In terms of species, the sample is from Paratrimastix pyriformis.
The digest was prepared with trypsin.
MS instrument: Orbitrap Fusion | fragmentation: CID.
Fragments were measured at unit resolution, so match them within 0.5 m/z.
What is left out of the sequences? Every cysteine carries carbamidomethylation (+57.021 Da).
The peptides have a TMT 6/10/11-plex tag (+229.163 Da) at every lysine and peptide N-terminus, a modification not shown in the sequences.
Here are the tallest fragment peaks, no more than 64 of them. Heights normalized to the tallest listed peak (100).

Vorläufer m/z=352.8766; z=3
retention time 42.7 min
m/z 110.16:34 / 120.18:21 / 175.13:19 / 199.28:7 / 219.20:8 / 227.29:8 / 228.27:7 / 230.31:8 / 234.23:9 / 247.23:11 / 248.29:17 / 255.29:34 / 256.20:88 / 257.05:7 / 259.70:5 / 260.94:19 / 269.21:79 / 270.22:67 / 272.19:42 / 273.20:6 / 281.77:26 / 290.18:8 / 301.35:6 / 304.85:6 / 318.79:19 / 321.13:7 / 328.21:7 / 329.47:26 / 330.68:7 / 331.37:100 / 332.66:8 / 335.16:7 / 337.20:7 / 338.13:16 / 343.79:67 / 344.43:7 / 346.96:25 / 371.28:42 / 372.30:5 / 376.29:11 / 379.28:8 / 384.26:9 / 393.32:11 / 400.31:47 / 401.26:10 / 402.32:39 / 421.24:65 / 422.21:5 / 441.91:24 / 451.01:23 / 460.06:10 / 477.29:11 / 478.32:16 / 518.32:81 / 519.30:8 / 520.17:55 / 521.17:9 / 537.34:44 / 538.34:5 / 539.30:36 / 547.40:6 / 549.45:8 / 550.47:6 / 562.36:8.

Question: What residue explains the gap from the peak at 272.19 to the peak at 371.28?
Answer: Peak-to-peak difference 99.09; matches valine (V), residue mass 99.07.

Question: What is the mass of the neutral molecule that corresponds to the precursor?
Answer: The m/z less the proton mass (1.00728), all multiplied by 3, is 1055.608 Da.

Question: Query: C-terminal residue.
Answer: Arginine, i.e. R.

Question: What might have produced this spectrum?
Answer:
  ATHFVPR | 99%

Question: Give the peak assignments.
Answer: [(518.32, "y4"), (343.79, "b4^2"), (371.28, "y3"), (272.19, "y2"), (402.32, "b2"), (539.30, "b3"), (110.16, "imm H"), (346.96, "p-18^3"), (441.91, "b6^2"), (120.18, "imm F"), (175.13, "y1"), (393.32, "b5^2"), (384.26, "b2-18 or b5-18^2"), (519.30, "y4+i"), (328.21, "y5^2"), (301.35, "b1"), (372.30, "y3+i"), (259.70, "y4^2")]

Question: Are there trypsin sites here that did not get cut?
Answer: Count: 0.

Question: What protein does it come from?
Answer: Actin-binding protein F (PAPYR_115, A0ABQ8UXR4), residues 1070 to 1076.

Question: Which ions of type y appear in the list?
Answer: y1, y2, y3, y4 and y5.